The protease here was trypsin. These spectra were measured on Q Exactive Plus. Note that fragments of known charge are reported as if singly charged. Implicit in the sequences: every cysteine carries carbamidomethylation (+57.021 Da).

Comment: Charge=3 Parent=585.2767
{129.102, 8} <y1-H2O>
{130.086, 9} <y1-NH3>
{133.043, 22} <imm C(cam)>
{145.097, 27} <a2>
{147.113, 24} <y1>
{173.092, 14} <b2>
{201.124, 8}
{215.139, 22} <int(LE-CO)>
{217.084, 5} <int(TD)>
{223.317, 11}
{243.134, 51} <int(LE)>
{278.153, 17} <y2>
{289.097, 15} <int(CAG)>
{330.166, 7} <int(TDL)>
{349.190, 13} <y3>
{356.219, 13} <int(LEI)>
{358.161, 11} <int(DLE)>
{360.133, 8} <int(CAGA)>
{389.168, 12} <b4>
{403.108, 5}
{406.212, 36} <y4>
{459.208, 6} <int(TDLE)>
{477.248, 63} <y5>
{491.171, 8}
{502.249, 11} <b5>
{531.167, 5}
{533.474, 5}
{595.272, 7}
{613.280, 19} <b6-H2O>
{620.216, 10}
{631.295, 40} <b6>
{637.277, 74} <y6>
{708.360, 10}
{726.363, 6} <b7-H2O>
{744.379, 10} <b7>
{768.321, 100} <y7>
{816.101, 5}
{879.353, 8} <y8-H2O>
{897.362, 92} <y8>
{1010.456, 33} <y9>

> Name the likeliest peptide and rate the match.
ATTDLEILEMCAGAMK [0.99]

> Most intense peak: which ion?
Ion: y7. m/z: 768.321. Corresponds to the last 7 residues (MCAGAMK), charge 1+.